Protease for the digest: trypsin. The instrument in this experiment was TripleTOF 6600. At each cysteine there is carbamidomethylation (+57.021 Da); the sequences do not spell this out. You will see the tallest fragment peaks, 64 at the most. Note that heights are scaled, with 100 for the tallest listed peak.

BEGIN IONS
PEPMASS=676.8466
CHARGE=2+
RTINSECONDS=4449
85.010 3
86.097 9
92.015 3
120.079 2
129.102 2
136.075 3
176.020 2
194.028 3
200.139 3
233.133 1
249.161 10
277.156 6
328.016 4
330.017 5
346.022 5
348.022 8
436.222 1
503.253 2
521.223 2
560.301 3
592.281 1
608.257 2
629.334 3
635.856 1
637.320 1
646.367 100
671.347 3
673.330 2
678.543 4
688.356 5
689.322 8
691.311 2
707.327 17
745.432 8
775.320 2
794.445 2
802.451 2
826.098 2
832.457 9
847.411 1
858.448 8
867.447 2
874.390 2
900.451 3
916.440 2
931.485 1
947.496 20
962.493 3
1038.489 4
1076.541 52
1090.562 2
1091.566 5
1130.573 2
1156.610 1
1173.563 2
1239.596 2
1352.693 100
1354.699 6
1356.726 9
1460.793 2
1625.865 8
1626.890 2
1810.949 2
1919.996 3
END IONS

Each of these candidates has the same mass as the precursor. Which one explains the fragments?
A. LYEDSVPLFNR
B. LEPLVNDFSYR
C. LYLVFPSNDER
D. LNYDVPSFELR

Answer: A
b and y ions matched to peaks: 11 for A, 1 for B, 3 for C and 2 for D.

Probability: 99%
Labelled peaks:
ion	m/z
y3	436.222
y5	646.367
y6	745.432
y7	832.457
y8	947.496
y9	1076.541
y10	1239.596
b2	277.156
b4	521.223
b5	608.257
b6	707.327
y5-NH3	629.334
b6-H2O	689.322
a2	249.161
imm. L/I	86.097
imm. F	120.079
imm. Y	136.075